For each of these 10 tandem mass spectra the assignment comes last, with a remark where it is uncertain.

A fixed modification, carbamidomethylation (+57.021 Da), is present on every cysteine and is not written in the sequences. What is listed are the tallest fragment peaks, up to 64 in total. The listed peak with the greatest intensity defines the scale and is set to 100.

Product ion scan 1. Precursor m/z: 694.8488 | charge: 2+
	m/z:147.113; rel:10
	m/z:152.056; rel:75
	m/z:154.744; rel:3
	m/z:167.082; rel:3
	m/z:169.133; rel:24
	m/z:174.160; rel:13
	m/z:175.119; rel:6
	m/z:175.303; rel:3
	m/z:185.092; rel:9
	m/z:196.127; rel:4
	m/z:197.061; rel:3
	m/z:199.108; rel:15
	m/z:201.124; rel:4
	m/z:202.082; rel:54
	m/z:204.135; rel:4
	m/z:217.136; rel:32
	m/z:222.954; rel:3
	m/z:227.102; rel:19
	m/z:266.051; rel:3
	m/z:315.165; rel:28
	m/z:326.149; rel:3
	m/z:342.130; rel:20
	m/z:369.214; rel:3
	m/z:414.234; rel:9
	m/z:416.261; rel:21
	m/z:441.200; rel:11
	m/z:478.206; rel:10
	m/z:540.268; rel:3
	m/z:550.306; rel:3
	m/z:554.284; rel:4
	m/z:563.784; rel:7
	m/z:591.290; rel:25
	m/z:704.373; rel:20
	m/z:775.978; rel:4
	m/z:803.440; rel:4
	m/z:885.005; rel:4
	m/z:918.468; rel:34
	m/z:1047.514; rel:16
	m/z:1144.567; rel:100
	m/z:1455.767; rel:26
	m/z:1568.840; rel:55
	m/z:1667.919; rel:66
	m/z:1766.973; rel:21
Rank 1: IMPEDVIINCGK (prob. 0.99)
Elemental formula: C59H101N15O19S2
Theoretical neutral mass: 1387.6840 Da
Source protein: DNA topoisomerase 1 (top-1, O17966)
Residues whose order the peaks leave open: I1-M2, N9-C10
Fragment assignments: 147.11 = y1 | 204.14 = y2 | 478.21 = y4 | 591.29 = y5 | 704.37 = y6 | 803.44 = y7 | 918.47 = y8 | 1047.51 = y9 | 1144.57 = y10 | 563.78 = y10-H2O 2+ | 217.14 = a2 | 342.13 = internal-PED | 441.20 = internal-PEDV | 554.28 = internal-PEDVI

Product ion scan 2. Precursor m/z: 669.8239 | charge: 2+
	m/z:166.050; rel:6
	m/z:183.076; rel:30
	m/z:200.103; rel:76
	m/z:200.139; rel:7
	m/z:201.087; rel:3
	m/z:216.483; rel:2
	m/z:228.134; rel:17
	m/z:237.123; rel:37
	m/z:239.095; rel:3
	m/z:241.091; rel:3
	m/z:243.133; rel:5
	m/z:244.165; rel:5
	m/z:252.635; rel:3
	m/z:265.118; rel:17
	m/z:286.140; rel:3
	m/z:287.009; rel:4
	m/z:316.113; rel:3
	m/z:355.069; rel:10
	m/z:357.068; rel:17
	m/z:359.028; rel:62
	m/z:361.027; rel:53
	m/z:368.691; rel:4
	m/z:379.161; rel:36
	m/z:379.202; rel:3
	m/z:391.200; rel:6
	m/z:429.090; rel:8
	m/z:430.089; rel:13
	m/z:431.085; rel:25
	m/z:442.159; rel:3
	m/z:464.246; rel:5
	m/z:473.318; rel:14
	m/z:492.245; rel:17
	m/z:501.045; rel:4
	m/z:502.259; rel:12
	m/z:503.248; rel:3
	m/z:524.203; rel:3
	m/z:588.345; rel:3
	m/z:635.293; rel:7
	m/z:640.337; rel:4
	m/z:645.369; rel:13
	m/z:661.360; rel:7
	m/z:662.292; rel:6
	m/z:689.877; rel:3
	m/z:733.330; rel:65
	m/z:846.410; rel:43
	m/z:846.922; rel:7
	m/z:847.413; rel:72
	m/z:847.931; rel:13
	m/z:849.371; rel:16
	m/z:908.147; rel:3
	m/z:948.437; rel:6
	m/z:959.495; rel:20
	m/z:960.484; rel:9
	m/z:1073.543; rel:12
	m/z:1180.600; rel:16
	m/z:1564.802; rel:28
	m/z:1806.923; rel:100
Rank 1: ELMTTRDTM(+15.99)PK (prob. 0.45)
Fragment assignments: 244.17 = y2 | 391.20 = y3 | 492.25 = y4 | 243.13 = b2 | 847.41 = b7 | 948.44 = b8 | 846.41 = y7-H2O

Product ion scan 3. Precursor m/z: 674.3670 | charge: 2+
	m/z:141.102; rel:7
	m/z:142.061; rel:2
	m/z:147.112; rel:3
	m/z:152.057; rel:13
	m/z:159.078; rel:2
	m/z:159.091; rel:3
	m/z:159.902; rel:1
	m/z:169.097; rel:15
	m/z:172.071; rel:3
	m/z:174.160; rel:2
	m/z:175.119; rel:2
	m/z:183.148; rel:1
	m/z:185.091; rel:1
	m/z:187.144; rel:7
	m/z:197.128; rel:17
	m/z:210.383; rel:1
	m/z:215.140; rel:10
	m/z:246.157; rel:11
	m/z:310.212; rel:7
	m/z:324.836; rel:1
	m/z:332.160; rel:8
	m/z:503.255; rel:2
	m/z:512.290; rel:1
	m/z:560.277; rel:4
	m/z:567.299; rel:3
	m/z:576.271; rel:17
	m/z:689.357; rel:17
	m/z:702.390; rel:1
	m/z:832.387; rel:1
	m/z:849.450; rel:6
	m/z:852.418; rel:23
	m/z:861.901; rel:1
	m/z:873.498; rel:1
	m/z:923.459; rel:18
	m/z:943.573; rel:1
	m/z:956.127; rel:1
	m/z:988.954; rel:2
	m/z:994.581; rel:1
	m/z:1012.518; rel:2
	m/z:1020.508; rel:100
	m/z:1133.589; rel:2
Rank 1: LTLPAYLSNEAR (prob. 0.99)
Elemental formula: C60H98N16O19
Theoretical neutral mass: 1346.7194 Da
Source protein: Ribosomal protein S6 kinase beta (rsks-1, Q9NAH6)
Residues whose order the peaks leave open: L1-T2, S8-E10
Fragment assignments: 175.12 = y1 | 246.16 = y2 | 576.27 = y5 | 689.36 = y6 | 852.42 = y7 | 923.46 = y8 | 1020.51 = y9 | 1133.59 = y10 | 567.30 = y10 2+ | 215.14 = b2 | 197.13 = b2-H2O | 310.21 = b3-H2O | 187.14 = a2 | 141.10 = internal-PA-CO | 169.10 = internal-PA | 332.16 = internal-PAY

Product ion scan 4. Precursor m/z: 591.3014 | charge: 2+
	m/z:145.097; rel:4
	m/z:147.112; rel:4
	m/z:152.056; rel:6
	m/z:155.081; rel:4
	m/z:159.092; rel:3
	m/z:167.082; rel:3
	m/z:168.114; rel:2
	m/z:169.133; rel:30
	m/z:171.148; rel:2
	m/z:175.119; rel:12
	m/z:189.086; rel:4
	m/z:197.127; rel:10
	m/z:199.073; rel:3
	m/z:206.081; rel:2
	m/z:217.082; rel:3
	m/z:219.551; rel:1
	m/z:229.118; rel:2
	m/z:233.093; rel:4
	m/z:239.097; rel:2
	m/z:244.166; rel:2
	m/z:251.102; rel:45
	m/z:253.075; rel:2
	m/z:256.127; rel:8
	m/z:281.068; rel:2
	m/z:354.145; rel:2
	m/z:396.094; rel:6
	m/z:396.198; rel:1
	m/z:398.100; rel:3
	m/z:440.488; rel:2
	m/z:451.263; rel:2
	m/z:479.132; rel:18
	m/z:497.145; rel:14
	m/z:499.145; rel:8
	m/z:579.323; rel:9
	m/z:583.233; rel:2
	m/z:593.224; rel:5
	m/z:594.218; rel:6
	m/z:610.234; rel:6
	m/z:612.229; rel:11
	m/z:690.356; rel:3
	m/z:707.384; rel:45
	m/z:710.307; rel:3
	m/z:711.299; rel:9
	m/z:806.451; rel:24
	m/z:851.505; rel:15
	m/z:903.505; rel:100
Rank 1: DYPVQQYLR (prob. 0.99)
Elemental formula: C54H80N14O16
Theoretical neutral mass: 1180.5877 Da
Source protein: Isobutyryl-CoA dehydrogenase, mitochondrial (acdh-9, Q95YB2)
Residues whose order the peaks leave open: D1-Y2, Y7-L8
Fragment assignments: 175.12 = y1 | 451.26 = y3 | 579.32 = y4 | 707.38 = y5 | 806.45 = y6 | 903.51 = y7 | 690.36 = y5-NH3 | 251.10 = a2 | 169.13 = internal-PV-CO | 197.13 = internal-PV

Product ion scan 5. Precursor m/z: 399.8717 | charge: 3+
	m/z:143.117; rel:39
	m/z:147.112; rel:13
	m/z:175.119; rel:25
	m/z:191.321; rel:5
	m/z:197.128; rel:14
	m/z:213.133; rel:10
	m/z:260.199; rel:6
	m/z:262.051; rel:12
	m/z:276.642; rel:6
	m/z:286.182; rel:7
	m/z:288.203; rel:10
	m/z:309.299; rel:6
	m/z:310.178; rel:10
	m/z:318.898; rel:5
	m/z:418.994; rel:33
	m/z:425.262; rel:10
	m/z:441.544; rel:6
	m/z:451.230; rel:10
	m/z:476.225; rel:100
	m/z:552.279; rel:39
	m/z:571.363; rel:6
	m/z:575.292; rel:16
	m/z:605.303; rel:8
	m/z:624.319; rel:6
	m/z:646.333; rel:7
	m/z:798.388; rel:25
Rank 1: GRFDVATFER (prob. 0.99)
Elemental formula: C53H80N16O16
Theoretical neutral mass: 1196.5938 Da
Source protein: Putative deoxyribose-phosphate aldolase (F09E5.3, Q19264)
Residues whose order the peaks leave open: G1-D4, F8-E9
Fragment assignments: 175.12 = y1 | 451.23 = y3 | 552.28 = y4 | 276.64 = y4 2+ | 476.23 = b4 | 575.29 = b5 | 646.33 = b6 | 605.30 = y5-H2O

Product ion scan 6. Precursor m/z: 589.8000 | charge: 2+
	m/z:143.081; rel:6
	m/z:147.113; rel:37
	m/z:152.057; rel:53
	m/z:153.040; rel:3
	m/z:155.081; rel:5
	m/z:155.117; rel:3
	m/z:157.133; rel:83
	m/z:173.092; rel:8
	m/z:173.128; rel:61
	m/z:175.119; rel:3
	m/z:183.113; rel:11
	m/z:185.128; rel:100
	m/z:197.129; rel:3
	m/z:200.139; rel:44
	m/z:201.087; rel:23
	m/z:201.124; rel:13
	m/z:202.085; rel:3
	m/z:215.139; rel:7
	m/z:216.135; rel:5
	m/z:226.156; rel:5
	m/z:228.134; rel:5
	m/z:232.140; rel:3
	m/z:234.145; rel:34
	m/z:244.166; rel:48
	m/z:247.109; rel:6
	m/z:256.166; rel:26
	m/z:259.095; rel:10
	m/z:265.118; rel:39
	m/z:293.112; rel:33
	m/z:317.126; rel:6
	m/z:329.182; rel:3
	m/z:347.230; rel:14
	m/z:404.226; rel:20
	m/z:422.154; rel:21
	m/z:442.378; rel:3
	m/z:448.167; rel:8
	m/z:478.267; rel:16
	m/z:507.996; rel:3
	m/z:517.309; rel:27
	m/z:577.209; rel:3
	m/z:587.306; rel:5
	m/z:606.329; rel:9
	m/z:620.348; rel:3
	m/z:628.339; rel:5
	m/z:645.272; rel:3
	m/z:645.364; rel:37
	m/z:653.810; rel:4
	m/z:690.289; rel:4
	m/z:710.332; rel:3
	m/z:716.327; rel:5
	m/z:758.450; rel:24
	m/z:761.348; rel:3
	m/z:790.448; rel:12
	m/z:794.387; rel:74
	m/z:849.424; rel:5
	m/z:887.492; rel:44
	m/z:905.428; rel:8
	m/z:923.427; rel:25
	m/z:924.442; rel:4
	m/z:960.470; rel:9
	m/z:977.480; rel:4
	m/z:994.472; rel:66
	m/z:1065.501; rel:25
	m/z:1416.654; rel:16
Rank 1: LAAEGMQMISK (prob. 0.99)
Elemental formula: C49H87N13O16S2
Theoretical neutral mass: 1177.5835 Da
Source protein: Acyl-CoA dehydrogenase family member 11 (acds-10, O01590)
Residues whose order the peaks leave open: G5-M6
Fragment assignments: 147.11 = y1 | 234.15 = y2 | 347.23 = y3 | 478.27 = y4 | 606.33 = y5 | 794.39 = y7 | 923.43 = y8 | 994.47 = y9 | 1065.50 = y10 | 185.13 = b2 | 256.17 = b3 | 216.14 = y2-H2O | 905.43 = y8-H2O | 157.13 = a2 | 143.08 = internal-AA | 173.09 = internal-AE-CO | 173.13 = internal-IS-CO | 183.11 = internal-IS-H2O | 201.09 = internal-AE | 201.12 = internal-IS | 317.13 = internal-GMQ | 448.17 = internal-GMQM

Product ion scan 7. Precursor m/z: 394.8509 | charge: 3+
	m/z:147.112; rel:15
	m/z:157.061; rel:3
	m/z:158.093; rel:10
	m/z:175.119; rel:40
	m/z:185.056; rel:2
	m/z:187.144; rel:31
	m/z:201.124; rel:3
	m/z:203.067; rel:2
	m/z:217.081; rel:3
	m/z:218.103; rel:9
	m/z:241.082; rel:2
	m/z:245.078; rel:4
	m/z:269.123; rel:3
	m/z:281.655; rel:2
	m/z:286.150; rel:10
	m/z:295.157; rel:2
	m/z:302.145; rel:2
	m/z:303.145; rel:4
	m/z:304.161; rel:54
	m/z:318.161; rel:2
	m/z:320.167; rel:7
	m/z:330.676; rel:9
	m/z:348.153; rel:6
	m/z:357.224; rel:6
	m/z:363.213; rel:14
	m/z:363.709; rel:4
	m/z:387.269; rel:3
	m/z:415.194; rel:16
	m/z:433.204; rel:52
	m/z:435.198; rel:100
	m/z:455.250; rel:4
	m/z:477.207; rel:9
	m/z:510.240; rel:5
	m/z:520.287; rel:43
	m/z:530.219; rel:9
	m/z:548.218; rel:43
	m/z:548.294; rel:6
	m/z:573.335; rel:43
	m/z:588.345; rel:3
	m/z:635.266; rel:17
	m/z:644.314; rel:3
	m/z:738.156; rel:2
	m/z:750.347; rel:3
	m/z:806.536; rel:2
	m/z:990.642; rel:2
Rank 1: YRDLSDEER (prob. 0.99)
Elemental formula: C48H75N15O20
Theoretical neutral mass: 1181.5313 Da
Source protein: HMG box domain-containing protein (penr-1, O16487)
Residues whose order the peaks leave open: R2-D3
Fragment assignments: 175.12 = y1 | 304.16 = y2 | 433.20 = y3 | 635.27 = y5 | 510.24 = y8 2+ | 435.20 = b3 | 218.10 = b3 2+ | 318.16 = b5 2+ | 750.35 = b6 | 158.09 = y1-NH3 | 286.15 = y2-H2O | 415.19 = y3-H2O | 530.22 = y4-H2O | 303.15 = b2-NH3 | 185.06 = internal-SD-H2O | 201.12 = internal-LS | 203.07 = internal-SD | 217.08 = internal-DE-CO | 245.08 = internal-DE

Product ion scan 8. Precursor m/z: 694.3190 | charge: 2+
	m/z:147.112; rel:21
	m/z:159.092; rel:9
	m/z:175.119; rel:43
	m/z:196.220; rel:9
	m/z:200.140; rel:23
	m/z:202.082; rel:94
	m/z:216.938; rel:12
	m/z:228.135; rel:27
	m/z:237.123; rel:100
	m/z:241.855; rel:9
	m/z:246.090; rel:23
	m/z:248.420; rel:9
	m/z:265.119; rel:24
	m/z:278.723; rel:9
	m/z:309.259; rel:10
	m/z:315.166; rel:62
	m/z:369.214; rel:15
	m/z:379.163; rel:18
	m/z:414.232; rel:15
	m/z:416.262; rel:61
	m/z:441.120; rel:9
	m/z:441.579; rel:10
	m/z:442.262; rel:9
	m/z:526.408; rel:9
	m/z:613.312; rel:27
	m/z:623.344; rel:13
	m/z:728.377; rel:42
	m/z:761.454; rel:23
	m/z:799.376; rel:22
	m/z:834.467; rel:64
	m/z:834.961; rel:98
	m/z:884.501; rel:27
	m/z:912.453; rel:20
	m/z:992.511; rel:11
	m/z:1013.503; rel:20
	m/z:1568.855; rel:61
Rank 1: MNETLADFYQR (prob. 0.90)
Elemental formula: C60H90N16O20S
Theoretical neutral mass: 1386.6238 Da
Source protein: Steroid-phosphate phosphatase (T07F12.1, Q22323)
Residues whose order the peaks leave open: M1-N2, A6-D7, F8-Q10
Fragment assignments: 175.12 = y1 | 613.31 = y4 | 799.38 = y6 | 912.45 = y7 | 1013.50 = y8 | 246.09 = b2

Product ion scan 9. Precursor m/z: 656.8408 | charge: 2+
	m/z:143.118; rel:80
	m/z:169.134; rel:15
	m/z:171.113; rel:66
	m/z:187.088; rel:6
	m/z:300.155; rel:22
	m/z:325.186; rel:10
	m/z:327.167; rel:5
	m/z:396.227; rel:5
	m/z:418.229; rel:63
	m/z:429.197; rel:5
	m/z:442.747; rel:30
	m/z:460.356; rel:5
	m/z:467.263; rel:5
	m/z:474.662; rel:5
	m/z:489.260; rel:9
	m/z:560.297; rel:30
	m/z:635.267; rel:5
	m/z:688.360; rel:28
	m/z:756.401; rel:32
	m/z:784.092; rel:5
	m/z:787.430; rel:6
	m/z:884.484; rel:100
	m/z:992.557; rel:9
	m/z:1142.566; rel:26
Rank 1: AVEEPVQAAPSSK (prob. 0.99)
Elemental formula: C56H93N15O21
Theoretical neutral mass: 1311.6670 Da
Source protein: Nucleolar protein 16 (CELE_F49E2.5, A0A4V0IKJ7)
Residues whose order the peaks leave open: A1-V2, P10-K13
Fragment assignments: 418.23 = y4 | 489.26 = y5 | 560.30 = y6 | 688.36 = y7 | 787.43 = y8 | 884.48 = y9 | 442.75 = y9 2+ | 1142.57 = y11 | 171.11 = b2 | 300.16 = b3 | 429.20 = b4 | 143.12 = a2 | 325.19 = internal-PVQ | 327.17 = internal-AAPS | 396.23 = internal-PVQA | 467.26 = internal-PVQAA

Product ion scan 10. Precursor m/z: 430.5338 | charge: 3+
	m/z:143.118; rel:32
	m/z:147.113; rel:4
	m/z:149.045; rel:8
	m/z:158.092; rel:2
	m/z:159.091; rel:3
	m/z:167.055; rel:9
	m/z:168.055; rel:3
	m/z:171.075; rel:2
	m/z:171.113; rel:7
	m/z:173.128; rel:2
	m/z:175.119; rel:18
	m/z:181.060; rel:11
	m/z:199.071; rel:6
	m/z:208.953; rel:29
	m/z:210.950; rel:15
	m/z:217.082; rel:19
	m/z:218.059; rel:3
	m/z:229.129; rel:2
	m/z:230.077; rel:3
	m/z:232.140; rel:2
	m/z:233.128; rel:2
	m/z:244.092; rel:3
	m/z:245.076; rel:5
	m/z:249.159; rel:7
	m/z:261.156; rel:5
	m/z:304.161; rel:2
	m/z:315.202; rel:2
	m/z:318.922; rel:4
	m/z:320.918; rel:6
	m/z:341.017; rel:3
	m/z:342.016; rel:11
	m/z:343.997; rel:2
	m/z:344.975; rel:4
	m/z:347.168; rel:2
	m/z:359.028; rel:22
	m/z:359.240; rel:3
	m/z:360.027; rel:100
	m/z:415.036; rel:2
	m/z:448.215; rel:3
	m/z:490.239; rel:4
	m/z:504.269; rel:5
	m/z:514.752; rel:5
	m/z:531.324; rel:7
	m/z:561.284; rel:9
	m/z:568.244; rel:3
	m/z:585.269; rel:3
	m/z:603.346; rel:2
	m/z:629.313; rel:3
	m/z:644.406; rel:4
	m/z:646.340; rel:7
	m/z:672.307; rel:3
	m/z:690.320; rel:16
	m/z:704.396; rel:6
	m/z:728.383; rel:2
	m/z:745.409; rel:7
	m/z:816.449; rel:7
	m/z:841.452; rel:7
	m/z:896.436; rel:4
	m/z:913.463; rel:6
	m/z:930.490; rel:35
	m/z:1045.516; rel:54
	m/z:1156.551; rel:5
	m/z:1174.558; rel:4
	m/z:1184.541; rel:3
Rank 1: DEDNAVRWER (prob. 0.99)
Elemental formula: C53H80N18O20
Theoretical neutral mass: 1288.5796 Da
Source protein: WD repeat-containing protein 89 (CELE_T18D3.1, Q22540)
Residues whose order the peaks leave open: none
Fragment assignments: 175.12 = y1 | 304.16 = y2 | 490.24 = y3 | 646.34 = y4 | 745.41 = y5 | 816.45 = y6 | 930.49 = y7 | 1045.52 = y8 | 1174.56 = y9 | 245.08 = b2 | 158.09 = y1-NH3 | 629.31 = y4-NH3 | 728.38 = y5-NH3 | 913.46 = y7-NH3 | 514.75 = y8-NH3 2+ | 1156.55 = y9-H2O | 217.08 = a2 | 159.09 = imm(W)

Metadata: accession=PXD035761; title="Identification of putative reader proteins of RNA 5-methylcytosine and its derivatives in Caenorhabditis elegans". Species: Caenorhabditis elegans. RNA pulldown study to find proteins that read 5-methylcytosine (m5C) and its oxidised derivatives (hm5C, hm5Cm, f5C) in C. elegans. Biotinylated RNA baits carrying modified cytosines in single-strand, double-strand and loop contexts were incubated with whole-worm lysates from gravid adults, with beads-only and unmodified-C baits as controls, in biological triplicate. Protease used: trypsin. Measured on Q Exactive. Multiply charged fragments may be listed at their singly charged m/z, since the data were charge-deconvoluted.